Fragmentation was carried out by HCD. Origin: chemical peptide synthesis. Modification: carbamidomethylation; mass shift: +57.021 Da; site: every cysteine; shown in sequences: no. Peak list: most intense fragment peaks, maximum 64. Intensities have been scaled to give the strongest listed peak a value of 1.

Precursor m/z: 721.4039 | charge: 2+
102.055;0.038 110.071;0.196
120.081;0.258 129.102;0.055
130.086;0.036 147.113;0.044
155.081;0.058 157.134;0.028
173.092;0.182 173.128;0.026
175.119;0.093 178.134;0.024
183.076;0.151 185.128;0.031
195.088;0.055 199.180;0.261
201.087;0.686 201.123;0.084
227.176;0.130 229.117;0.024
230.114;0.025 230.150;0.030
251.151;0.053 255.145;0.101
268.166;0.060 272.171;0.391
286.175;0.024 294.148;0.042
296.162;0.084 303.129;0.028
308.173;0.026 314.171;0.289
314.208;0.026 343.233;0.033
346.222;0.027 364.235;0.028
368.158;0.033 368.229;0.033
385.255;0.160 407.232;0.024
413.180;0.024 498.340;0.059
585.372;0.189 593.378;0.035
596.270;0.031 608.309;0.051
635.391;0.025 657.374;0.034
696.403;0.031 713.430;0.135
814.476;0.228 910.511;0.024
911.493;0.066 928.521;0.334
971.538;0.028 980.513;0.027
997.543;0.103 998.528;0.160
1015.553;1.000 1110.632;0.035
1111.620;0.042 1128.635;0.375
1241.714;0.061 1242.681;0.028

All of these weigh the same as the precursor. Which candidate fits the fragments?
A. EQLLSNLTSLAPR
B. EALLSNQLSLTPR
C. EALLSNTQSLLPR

Answer C: EALLSNTQSLLPR. Match counts for b and y ions: 2 for A, 9 for B and 13 for C.

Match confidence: 99%
Ion assignments: a1 at 102.055; internal-AL-CO at 157.134; a2 at 173.092; internal-LS-CO at 173.128; y1 at 175.119; b2-H2O at 183.076; internal-AL at 185.128; internal-LL-CO at 199.180; b2 at 201.087; internal-LS at 201.123; internal-LL at 227.176; internal-TQ at 230.114; y2-NH3 at 255.145; y2 at 272.171; a3 at 286.175; b3-H2O at 296.162; internal-SNT at 303.129; b3 at 314.171; internal-LLS at 314.208; y3-NH3 at 368.229; y3 at 385.255; y4 at 498.340; y5 at 585.372; y6-NH3 at 696.403; y6 at 713.430; y7 at 814.476; y8-H2O at 910.511; y8-NH3 at 911.493; y8 at 928.521; y9-H2O at 997.543; y9-NH3 at 998.528; y9 at 1015.553; y10-H2O at 1110.632; y10-NH3 at 1111.620; y10 at 1128.635; y11 at 1241.714